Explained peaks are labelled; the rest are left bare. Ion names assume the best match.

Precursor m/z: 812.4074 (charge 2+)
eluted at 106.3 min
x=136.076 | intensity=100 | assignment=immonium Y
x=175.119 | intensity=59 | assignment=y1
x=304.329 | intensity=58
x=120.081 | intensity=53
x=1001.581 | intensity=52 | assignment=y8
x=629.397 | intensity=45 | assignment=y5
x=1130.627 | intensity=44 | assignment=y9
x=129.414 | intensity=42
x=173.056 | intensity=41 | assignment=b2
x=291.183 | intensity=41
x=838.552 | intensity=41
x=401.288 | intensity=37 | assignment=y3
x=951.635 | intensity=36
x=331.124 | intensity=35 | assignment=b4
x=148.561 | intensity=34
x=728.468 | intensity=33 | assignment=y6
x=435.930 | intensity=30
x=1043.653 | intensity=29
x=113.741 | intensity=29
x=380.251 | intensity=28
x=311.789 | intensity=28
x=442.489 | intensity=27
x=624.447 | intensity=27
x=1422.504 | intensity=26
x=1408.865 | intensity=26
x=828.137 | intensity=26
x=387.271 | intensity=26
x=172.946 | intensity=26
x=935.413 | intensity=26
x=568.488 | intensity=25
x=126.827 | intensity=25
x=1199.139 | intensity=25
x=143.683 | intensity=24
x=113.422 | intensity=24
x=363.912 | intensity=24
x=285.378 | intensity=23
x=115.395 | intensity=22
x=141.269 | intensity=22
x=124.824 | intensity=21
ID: DGGTYEC[+57.0215]LVEVLLR
Probability correct: 99%
Mods: carbamidomethylation on C7; Chemical formula: C70H114N18O24S; Theoretical neutral mass: 1622.7974 Da; Explained intensity: 33%; Backbone bonds with an ion: 8 of 13; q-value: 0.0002; Observed mass: 1622.800 Da; Order taken from the database: D1-G2, G3-T4, C7-L8, E10-V11

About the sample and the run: Cleaved with trypsin. Measured on Q Exactive.